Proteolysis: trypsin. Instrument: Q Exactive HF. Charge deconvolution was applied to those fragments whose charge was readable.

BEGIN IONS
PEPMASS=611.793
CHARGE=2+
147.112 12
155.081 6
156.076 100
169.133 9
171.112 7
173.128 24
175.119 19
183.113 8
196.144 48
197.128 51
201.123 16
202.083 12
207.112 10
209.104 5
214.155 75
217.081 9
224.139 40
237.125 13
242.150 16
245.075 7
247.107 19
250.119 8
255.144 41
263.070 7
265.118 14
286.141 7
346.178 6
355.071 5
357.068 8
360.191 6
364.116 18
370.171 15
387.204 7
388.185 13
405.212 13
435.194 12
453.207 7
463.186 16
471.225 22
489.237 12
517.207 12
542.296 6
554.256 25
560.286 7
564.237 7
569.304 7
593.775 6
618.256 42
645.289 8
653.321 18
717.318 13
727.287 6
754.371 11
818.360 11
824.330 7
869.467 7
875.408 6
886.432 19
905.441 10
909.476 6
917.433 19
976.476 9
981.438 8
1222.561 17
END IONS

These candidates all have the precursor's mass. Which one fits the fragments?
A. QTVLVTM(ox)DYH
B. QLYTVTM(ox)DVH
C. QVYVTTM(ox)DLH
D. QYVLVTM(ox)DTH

B: QLYTVTM(ox)DVH.

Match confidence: 99%
Ion assignments: 156.076 y1, 173.128 int(TV-CO), 183.113 int(TV-H2O), 201.123 int(TV), 214.155 a2, 224.139 b2-H2O, 242.150 b2, 247.107 int(YT-H2O), 255.144 y2, 263.070 int(M(ox)D), 265.118 int(YT), 364.116 int(TM(ox)D), 370.171 y3, 387.204 b3-H2O, 388.185 b3-NH3, 405.212 b3, 453.207 y4-CH4SO, 463.186 int(VTM(ox)D), 489.237 b4-NH3, 517.207 y4, 554.256 y5-CH4SO, 618.256 y5, 653.321 y6-CH4SO, 717.318 y6, 754.371 y7-CH4SO, 818.360 y7, 917.433 y8-CH4SO, 981.438 y8